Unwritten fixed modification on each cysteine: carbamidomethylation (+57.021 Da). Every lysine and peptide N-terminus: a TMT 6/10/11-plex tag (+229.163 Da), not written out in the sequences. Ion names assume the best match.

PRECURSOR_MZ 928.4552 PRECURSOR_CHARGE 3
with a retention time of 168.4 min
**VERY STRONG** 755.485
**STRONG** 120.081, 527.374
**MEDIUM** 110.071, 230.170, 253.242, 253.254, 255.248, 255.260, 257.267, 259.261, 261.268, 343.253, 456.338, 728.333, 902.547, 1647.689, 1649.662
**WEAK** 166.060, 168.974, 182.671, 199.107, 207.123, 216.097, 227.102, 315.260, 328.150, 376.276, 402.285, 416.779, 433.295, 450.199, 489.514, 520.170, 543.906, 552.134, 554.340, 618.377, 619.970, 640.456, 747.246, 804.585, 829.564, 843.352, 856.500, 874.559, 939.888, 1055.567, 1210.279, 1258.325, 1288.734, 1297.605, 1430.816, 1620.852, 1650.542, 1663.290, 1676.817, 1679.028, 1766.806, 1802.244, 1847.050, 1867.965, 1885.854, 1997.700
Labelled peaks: 728.33 = y(5); 843.35 = y(6); 1647.69 = y(13); 343.25 = b(1); 456.34 = b(2); 527.37 = b(3); 640.46 = b(4); 755.49 = b(5); 902.55 = b(6); 315.26 = a(1); 874.56 = a(6); 328.15 = internal PET; 450.20 = internal TFNS; 110.07 = H immonium; 120.08 = F immonium; 230.17 = whole tag
Best hit: LLALDFPHPETFNSEDENYFR, 0.90
Elemental formula: C125[13C]4H184N29[15N]O39; Monoisotopic mass: 2782.3442 Da; Precursor error: -0.1 ppm; Share of listed intensity explained: 46%; Backbone bonds with an ion: 9 of 20; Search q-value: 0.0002; Protein: RLL motif containing protein 1 (MGAL_10B089784, A0A8B6FTH9); Taxon: Mytilus galloprovincialis; Neutral mass: 2782.344 Da

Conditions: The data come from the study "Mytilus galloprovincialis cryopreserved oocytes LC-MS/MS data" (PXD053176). The sample was taken from Mytilus galloprovincialis. Conditions of this sample: material: oocytes; multiplexed conditions: seawater control, DMSO 1.5 M, ethylene glycol 1.5 M, each cryoprotectant with flash freezing or monitored slow freezing; fraction: 5. Digestion protease: trypsin. The instrument in this experiment was LTQ Orbitrap Elite.